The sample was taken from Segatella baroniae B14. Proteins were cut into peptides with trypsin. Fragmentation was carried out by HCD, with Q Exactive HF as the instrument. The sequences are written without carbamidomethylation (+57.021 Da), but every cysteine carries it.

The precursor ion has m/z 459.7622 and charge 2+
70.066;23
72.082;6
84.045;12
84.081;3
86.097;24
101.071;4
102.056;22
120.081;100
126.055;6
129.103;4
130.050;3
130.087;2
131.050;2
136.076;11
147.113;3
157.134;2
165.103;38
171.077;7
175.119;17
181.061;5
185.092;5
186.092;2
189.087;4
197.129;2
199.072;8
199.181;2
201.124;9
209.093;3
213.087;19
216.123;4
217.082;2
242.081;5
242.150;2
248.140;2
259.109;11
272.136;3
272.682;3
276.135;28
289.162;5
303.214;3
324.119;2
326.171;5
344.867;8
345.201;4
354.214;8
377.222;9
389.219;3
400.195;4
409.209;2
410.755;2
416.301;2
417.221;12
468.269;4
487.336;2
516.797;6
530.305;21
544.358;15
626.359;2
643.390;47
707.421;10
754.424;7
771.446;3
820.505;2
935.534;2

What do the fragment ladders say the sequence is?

At charge 2+, a precursor m/z of 459.7622 gives a neutral mass of 917.510 Da.

y series, read from the C-terminus, starting from water plus a proton (19.018):
y1 175.119: +156.101 = R
y2 289.162: +114.043 = N
y3 417.221: +128.059 = Q
y4 530.305: +113.084 = L/I
y5 643.390: +113.085 = L/I
y6 771.446: +128.056 = Q
Remaining mass between the last y ion and MH+: 147.07 = F

b ladder (N-terminus first), start = proton (1.007):
b2 276.135: +275.128 = tentatively F + Q, or K + M(+15.99), order unknown
b3 389.219: +113.084 = L/I

This spectrum was matched to FQLIQNR, which has a computed mass of 917.508 Da. These steps cannot tell L from I.

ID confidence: 99%
Matched peaks: 84.05 -> immonium Q-NH3 | 86.10 -> immonium L/I | 101.07 -> immonium Q | 120.08 -> immonium F | 175.12 -> y1 | 242.15 -> int(QL) | 248.14 -> a2 | 259.11 -> b2-NH3 | 272.14 -> y2-NH3 | 276.14 -> b2 | 289.16 -> y2 | 389.22 -> b3 | 400.20 -> y3-NH3 | 417.22 -> y3 | 530.31 -> y4 | 626.36 -> y5-NH3 | 643.39 -> y5 | 754.42 -> y6-NH3 | 771.45 -> y6
Another precursor seems to contribute: ESEPDIYGAIKR/3 at m/z 459.91, with 217.08 -> b2 | 303.21 -> y2 | 416.30 -> y3 | 487.34 -> y4 | 544.36 -> y5 | 707.42 -> y6 | 820.51 -> y7 | 935.53 -> y8